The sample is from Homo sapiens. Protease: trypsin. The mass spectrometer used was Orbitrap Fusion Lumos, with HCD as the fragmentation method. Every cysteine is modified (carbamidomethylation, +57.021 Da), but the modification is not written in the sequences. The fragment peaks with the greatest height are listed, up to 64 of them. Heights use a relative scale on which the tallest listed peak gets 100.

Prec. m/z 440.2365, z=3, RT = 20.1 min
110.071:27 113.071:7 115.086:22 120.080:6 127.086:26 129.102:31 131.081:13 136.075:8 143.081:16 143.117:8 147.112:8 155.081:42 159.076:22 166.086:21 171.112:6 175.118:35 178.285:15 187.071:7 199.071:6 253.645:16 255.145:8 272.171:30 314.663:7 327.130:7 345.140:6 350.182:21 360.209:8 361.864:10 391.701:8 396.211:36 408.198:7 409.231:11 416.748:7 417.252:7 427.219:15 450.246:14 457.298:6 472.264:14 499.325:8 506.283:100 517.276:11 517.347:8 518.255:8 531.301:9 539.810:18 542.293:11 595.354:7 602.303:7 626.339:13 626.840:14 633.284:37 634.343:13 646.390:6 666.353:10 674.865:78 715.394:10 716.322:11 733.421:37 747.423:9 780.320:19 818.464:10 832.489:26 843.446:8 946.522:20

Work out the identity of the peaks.
175.118: y1, 517.347: y4, 646.390: y5, 733.421: y6, 832.489: y7, 416.748: y7++, 531.301: y9++, 143.081: b2, 472.264: y8-NH3++, 115.086: a2

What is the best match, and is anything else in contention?
AADTQVSETLKR, secure, 99%

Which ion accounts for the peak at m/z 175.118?
The signal at m/z 175.118 is annotated y1: the last residue (R), charge 1+.